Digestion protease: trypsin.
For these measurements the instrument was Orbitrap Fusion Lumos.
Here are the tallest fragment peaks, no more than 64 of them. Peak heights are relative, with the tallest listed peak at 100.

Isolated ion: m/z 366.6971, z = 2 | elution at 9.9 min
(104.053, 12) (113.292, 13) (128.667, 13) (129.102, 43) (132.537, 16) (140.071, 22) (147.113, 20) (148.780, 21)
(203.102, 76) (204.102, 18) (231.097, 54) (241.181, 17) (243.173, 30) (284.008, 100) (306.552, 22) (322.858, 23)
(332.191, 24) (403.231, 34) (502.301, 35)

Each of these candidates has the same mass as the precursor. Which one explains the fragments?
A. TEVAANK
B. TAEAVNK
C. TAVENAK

A

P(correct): 0.99
Matched peaks: y1 = 147.113; y3 = 332.191; y4 = 403.231; y5 = 502.301; b2 = 231.097; y1-H2O = 129.102; a2 = 203.102